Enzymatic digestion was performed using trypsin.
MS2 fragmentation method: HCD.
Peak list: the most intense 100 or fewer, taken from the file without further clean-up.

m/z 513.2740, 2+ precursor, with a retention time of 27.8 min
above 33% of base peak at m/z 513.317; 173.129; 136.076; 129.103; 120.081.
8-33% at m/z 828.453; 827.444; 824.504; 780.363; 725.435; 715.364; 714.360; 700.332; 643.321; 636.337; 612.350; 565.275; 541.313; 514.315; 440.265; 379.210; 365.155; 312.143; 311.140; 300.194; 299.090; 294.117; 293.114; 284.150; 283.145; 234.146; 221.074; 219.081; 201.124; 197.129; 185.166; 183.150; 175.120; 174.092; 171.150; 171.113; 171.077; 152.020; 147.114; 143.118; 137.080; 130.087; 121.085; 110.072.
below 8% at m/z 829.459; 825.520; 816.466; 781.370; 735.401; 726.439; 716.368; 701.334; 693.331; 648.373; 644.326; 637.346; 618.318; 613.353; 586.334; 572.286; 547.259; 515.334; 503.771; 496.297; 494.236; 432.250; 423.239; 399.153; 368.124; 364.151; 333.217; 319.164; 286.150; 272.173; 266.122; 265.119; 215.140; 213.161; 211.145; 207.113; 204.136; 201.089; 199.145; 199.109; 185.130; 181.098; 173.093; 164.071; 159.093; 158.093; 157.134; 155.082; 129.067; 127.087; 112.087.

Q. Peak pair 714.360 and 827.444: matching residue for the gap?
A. That is a gap of 113.084, so it matches leucine or isoleucine (L/I) (residue mass 113.084).

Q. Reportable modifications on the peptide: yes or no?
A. None.

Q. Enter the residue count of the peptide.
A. Residue count: 9.

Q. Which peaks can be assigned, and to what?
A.
y1 +R: 175.120
y4 +YAY: 572.286
y5 +A: 643.321
y6 +A: 714.360
y7 +I: 827.444
b2 +TP: 199.109
y1-NH3: 158.093
b2-H2O: 181.098
a2: 171.113
immonium R-NH3: 112.087
immonium Y: 136.076
immonium Y isotope: 137.080
y5 isotope: 644.326
y6 isotope: 715.364
y6 2nd isotope: 716.368

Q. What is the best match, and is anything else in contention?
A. {"TPIAAYAYR": "99%"}
Looks chimeric with: DMSQADFGR (2+), giving y3 379.210, y4 494.236, y5 565.275, y6 693.331, y7 780.363